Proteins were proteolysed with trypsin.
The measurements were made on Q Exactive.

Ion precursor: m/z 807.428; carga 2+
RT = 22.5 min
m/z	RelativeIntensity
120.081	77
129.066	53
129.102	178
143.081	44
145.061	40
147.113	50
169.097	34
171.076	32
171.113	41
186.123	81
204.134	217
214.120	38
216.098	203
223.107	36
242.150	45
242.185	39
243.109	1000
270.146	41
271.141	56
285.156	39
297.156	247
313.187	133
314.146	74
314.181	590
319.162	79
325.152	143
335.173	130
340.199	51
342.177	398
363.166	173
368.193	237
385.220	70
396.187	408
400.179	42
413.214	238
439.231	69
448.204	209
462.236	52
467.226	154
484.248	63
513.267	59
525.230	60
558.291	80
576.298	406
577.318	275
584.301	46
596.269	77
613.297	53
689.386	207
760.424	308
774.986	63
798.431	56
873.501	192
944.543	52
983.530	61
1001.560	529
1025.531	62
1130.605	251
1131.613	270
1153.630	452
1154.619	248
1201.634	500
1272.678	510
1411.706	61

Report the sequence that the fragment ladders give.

From precursor m/z 807.428 and charge 2+, the neutral mass comes to 1612.841 Da.

y ions read from the C-terminal end; the starting point is water plus a proton (19.018):
y1 147.113: +128.095 = K
y2 204.134: +57.021 = G
y3 319.162: +115.028 = D
y4 448.204: +129.042 = E
y5 576.298: +128.094 = K
y6 689.386: +113.088 = L/I
y7 760.424: +71.038 = A
y8 873.501: +113.077 = L/I
y9 944.543: +71.042 = A
y10 1001.560: +57.017 = G
y11 1130.605: +129.045 = E
y12 1201.634: +71.029 = A
y13 1272.678: +71.044 = A
MH+ - last y ion: 341.17 = an open gap

From the N-terminus, the b series, with one proton (1.007) as its origin:
b? 129.066: +128.059 = a gap that may be Q, or A + G (this step gives no order)
b? 243.109: +114.043 = N
b? 342.177: +99.068 = V
b? 413.214: +71.037 = A
b? 484.248: +71.034 = A
b? 613.297: +129.049 = E

That gives <gap 128.059>NVAAEGALALKEDGK; these steps do not settle the rest. L stands for leucine or isoleucine, which have the same mass.

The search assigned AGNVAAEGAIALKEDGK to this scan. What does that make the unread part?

- AG: calculated 128.059, observed 128.059
Whole peptide: calculated 1612.842 Da, measured 1612.841.

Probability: 99%
Annotated peaks:
* 243.109 = b3
* 314.181 = a4
* 1001.560 = y10
* 1272.678 = y13
* 1201.634 = y12
* 396.187 = b5-NH3
* 576.298 = y5
* 342.177 = b4
* 760.424 = y7
* 1131.613 = y11 M+1
* 1130.605 = y11
* 413.214 = b5
* 204.134 = y2
* 448.204 = y4
* 689.386 = y6
* 873.501 = y8
* 129.102 = y1-H2O
* 467.226 = b6-NH3
* 325.152 = b4-NH3
* 313.187 = internal GAIA
* 186.123 = y2-H2O
* 558.291 = y5-H2O
* 319.162 = y3
* 596.269 = b7-NH3
* 385.220 = a5
* 484.248 = b6
* 798.431 = prec-H2O^2
* 271.141 = internal GNV
* 613.297 = b7
* 129.066 = b2
* 944.543 = y9
* 147.113 = y1
* 242.150 = internal VAA
* 143.081 = internal AA
* 171.113 = internal VA
* 285.156 = internal NVA
* 242.185 = internal LK
* 214.120 = internal NV